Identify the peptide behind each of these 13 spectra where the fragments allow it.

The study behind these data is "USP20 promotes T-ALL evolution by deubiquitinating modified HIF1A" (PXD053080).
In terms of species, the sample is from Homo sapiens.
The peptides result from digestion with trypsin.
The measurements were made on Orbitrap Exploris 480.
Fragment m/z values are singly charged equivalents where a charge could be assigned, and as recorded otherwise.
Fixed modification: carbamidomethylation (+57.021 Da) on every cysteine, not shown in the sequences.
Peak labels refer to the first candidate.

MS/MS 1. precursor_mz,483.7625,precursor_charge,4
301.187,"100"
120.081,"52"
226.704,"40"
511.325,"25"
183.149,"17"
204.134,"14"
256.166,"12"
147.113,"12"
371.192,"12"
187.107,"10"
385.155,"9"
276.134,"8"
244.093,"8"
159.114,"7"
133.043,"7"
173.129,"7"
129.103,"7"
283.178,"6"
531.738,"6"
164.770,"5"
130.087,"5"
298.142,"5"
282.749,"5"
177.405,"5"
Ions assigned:
mz,ion
147.113,y1+ +K
204.134,y2+ +G
301.187,y3+ +P
511.325,y5+ +PI
256.166,y5++
187.107,b2+ +VS
129.103,y1-H2O+
130.087,y1-NH3+
283.178,y3-H2O+
371.192,b4-H2O+
159.114,a2+
244.093,int QD
276.134,int FQ
120.081,immonium F
Shortlist:
  VSTTVETFQDLSLPIPGK [very likely]

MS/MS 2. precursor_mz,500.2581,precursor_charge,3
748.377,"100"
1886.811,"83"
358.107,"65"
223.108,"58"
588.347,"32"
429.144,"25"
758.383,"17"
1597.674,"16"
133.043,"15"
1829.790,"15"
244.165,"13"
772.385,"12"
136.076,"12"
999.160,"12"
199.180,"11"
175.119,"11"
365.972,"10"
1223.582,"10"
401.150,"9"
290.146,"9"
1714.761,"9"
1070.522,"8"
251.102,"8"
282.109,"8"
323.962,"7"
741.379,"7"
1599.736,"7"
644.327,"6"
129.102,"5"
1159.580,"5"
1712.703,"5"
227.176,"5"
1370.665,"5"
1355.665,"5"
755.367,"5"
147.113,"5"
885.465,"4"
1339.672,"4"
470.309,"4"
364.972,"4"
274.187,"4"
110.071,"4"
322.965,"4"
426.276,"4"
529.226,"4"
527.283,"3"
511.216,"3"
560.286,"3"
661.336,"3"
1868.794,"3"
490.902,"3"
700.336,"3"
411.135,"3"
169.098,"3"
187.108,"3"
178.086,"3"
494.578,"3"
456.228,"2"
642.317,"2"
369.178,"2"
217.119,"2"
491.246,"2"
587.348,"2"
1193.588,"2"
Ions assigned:
mz,ion
147.113,y1+ +K
560.286,y4+ +HFE
661.336,y5+ +T
758.383,y6+ +P
1370.665,y12+
527.283,b5+
741.379,b7+ +VD
129.102,y1-H2O+
494.578,prec-NH3+++
110.071,immonium H
Shortlist:
  KPATEVDPTHFEK [very likely]

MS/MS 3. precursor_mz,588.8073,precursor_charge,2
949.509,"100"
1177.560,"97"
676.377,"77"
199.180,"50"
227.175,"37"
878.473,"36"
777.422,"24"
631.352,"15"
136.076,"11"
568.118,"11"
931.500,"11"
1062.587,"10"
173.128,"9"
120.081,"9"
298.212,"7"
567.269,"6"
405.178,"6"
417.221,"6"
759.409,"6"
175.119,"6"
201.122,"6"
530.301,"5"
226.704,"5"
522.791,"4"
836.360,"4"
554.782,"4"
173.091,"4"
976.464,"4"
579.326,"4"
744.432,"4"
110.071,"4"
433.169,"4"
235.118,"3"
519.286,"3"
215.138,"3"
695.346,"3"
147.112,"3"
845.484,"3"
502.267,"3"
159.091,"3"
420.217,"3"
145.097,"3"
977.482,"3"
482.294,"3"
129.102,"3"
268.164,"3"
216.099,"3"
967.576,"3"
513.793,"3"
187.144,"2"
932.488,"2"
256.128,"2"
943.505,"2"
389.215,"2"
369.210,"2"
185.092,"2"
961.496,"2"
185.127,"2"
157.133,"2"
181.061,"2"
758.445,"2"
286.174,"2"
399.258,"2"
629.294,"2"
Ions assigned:
mz,ion
175.119,y1+ +R
417.221,y4+ +GGQ
530.301,y5+ +I
631.352,y6+ +T
744.432,y7+ +L
433.169,b4+
629.294,b6-H2O+
185.092,a2+
405.178,a4+
136.076,immonium Y
Shortlist:
  (-17.03)-QTGYLTIGGQR [very likely]

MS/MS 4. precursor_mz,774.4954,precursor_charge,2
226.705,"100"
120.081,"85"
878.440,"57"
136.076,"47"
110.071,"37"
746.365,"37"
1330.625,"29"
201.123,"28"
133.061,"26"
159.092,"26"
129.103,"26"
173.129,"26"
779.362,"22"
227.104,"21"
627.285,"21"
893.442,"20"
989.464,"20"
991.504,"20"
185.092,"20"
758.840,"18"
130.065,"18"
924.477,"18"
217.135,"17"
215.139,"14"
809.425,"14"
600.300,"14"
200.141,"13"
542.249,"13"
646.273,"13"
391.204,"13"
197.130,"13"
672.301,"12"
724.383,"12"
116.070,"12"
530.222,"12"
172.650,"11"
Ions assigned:
mz,ion
200.141,b2+ +KA
129.103,y1-H2O+
120.081,immonium F
159.092,immonium W
Shortlist:
  KAIFIFIRWLLK [toss-up]

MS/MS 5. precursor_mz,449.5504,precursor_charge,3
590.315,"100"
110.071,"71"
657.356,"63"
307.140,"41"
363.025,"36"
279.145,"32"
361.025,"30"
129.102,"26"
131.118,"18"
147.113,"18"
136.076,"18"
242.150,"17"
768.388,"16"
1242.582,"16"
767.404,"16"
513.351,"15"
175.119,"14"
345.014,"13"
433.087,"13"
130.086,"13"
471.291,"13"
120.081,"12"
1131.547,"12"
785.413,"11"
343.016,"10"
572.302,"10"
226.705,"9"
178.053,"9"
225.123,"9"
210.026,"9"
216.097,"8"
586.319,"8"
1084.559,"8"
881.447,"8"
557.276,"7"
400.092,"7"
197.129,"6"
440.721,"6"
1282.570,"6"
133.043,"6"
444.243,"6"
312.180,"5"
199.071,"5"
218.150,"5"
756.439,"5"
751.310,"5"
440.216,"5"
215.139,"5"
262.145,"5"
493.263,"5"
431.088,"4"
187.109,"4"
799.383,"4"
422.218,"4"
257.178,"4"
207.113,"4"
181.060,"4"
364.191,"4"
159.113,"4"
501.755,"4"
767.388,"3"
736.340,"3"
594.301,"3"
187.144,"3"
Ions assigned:
mz,ion
175.119,y1+ +R
513.351,y4+ +PLK
257.178,y4++
756.439,y6+ +NE
444.243,y7++ +M
501.755,y8++ +D
1131.547,y9+ +E
216.097,b2+ +SQ
557.276,y9-H2O++
1242.582,y10-NH3+
199.071,b2-NH3+
Shortlist:
  SQEDMNEPLKR [very likely]

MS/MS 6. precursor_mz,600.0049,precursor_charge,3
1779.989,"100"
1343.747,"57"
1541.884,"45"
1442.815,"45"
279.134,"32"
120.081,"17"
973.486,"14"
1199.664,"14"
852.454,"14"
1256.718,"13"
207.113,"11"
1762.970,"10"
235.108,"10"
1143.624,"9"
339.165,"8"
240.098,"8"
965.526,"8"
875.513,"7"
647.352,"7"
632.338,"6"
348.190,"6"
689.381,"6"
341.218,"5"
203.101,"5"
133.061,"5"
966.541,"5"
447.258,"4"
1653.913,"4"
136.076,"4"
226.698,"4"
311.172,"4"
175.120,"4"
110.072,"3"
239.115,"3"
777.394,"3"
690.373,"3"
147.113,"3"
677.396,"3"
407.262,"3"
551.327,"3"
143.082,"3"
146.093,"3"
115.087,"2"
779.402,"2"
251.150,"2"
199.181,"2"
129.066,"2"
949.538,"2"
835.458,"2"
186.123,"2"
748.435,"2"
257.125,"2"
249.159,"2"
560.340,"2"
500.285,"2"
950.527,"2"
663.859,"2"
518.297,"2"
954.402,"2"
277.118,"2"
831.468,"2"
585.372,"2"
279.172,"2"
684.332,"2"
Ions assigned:
mz,ion
175.120,y1+ +R
585.372,y5+
1143.624,y10+
1256.718,y11+ +L
1343.747,y12+ +S
1442.815,y13+ +V
1541.884,y14+ +V
257.125,b2+ +QQ
663.859,y12-NH3++
239.115,b2-H2O+
240.098,b2-NH3+
339.165,b3-NH3+
Shortlist:
  QQVVSLAAMREPSLLR [very likely]

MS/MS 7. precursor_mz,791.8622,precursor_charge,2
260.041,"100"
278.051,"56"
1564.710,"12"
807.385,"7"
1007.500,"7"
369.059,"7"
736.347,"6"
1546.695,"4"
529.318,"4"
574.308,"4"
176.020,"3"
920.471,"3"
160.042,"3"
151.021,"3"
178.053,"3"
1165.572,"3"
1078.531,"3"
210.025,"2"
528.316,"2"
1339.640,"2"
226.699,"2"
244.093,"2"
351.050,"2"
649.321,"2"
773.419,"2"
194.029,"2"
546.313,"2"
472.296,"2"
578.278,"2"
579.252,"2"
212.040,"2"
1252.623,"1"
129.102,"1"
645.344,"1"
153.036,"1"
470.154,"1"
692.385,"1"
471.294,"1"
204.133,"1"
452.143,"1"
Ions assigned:
mz,ion
204.133,y2+ +GK
578.278,y6+
649.321,y7+ +A
736.347,y8+ +S
807.385,y9+ +A
920.471,y10+ +L
1007.500,y11+ +S
1078.531,y12+ +A
1165.572,y13+ +S
1339.640,y15+ +SS
244.093,b2+ +QD
129.102,y1-H2O+
Shortlist:
  QDSSSASLASAGESTGK [very likely]

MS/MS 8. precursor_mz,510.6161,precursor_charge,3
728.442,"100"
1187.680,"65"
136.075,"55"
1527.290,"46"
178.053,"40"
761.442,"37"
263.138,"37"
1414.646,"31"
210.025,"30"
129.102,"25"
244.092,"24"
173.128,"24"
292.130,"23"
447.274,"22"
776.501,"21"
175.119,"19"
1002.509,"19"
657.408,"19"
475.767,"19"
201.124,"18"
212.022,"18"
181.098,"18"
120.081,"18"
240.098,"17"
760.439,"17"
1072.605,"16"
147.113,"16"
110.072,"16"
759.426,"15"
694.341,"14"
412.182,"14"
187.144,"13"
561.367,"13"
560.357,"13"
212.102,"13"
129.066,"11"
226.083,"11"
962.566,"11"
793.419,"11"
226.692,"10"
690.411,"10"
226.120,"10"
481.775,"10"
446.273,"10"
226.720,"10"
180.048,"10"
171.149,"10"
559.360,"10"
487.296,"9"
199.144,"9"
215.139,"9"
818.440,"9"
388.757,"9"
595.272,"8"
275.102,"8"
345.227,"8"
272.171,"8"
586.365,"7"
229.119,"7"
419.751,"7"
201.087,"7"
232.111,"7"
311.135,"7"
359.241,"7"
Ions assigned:
mz,ion
147.113,y1+ +K
776.501,y7+
388.757,y7++
962.566,y9+ +GE
1187.680,y11+ +PQ
244.092,b2+ +EN
129.102,y1-H2O+
1072.605,y10-H2O+
226.083,b2-H2O+
Shortlist:
  ENVPQGEPPKPPLK [very likely]

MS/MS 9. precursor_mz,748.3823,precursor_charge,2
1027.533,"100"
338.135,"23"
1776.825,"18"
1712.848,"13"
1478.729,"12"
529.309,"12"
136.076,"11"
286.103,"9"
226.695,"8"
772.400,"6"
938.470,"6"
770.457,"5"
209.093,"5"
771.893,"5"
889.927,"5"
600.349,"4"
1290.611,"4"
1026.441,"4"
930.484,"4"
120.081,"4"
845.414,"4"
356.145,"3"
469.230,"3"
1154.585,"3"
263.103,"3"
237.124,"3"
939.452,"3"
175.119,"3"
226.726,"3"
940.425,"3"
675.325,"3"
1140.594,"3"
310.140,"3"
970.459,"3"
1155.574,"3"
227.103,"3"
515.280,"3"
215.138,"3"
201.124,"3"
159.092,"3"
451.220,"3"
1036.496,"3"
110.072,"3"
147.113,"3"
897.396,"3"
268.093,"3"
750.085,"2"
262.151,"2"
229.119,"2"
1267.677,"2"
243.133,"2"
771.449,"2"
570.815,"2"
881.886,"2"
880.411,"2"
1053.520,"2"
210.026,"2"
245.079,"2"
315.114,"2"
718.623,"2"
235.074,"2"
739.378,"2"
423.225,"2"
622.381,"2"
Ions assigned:
mz,ion
175.119,y1+ +R
262.151,y2+ +S
529.309,y5+ +PAV
600.349,y6+ +A
770.457,y8+ +GL
930.484,y9+ +C
1027.533,y10+ +P
570.815,y11++ +L
227.103,b2+ +EP
356.145,b3+ +E
469.230,b4+ +L
209.093,b2-H2O+
338.135,b3-H2O+
451.220,b4-H2O+
739.378,prec-H2O++
215.138,int EL-CO
243.133,int EL
315.114,int PCG
Shortlist:
  EPELPCGLAPAVSR [near certain]

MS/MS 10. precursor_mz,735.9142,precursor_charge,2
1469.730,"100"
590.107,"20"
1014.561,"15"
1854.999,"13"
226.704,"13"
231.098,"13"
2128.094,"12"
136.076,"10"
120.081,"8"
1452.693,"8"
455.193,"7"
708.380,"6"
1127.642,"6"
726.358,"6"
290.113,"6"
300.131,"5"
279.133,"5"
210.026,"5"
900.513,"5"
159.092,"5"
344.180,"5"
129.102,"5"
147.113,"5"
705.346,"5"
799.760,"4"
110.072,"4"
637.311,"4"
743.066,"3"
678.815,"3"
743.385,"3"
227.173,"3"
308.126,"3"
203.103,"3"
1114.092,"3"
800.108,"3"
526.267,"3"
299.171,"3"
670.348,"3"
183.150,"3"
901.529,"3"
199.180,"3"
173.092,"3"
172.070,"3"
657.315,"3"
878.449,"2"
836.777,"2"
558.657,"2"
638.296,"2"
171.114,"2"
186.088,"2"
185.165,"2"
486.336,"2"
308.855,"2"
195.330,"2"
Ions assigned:
mz,ion
147.113,y1+ +K
900.513,y8+
1014.561,y9+ +N
1127.642,y10+ +I
231.098,b2+ +TE
344.180,b3+ +I
129.102,y1-H2O+
203.103,a2+
Shortlist:
  TEIINDGNIQILK [very likely]

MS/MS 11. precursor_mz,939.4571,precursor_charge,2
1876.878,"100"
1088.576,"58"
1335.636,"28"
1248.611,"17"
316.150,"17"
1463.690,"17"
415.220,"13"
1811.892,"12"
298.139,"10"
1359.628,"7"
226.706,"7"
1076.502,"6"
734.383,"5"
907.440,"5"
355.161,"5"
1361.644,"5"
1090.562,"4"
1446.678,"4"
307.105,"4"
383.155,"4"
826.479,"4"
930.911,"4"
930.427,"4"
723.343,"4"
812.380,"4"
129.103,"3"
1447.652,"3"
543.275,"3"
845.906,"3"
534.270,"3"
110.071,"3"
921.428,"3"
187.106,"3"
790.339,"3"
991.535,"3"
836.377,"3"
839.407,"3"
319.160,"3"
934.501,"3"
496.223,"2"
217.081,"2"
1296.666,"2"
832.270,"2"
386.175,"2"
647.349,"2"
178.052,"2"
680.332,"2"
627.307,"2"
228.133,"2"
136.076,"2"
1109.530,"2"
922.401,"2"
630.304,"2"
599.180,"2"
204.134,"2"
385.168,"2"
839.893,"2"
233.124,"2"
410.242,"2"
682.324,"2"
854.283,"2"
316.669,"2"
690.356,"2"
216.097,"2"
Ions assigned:
mz,ion
534.270,y5+
647.349,y6+ +L
734.383,y7+ +S
934.501,y9+ +SL
991.535,y10+ +G
1088.576,y11+ +P
1248.611,y12+ +C
1335.636,y13+ +S
1463.690,y14+ +Q
316.150,b3+ +DSL
415.220,b4+ +V
543.275,b5+ +Q
630.304,b6+ +S
790.339,b7+ +C
129.103,y1-H2O+
1446.678,y14-NH3+
723.343,y14-H2O++
298.139,b3-H2O+
216.097,int QS
228.133,int VQ
Shortlist:
  DSLVQSCPGSLSLCAGVK [near certain]

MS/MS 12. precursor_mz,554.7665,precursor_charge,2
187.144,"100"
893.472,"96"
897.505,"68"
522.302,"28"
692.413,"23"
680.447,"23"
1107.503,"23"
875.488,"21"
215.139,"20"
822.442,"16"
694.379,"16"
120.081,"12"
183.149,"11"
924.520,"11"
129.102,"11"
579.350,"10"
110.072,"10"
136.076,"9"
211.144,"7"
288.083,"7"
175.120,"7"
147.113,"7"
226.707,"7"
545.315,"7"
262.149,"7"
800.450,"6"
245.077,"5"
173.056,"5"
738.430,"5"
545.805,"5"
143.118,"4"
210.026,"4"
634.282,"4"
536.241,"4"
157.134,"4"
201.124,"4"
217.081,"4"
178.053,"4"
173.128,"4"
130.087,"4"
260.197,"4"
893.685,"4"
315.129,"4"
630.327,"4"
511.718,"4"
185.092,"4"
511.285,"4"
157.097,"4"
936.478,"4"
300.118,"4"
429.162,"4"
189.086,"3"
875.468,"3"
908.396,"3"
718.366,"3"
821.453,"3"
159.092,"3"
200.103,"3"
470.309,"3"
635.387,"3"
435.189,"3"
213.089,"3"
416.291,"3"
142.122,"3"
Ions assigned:
mz,ion
175.120,y1+ +R
262.149,y2+ +S
522.302,y4+ +FI
635.387,y5+ +I
692.413,y6+ +G
821.453,y7+ +E
936.478,y8+ +D
173.056,b2+ +GD
288.083,b3+ +D
120.081,immonium F
Shortlist:
  GDDEGIFISR [very likely]

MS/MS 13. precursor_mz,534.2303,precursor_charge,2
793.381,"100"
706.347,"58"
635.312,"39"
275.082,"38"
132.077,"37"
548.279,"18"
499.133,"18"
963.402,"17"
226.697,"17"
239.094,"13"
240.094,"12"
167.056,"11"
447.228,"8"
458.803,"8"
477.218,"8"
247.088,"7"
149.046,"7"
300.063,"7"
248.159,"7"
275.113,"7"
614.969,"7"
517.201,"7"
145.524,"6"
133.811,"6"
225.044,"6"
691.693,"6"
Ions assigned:
mz,ion
447.228,y4+
548.279,y5+ +T
635.312,y6+ +S
706.347,y7+ +A
793.381,y8+ +S
275.082,b2+ +NC
247.088,a2+
Shortlist:
  NCSASTSQGR [near certain]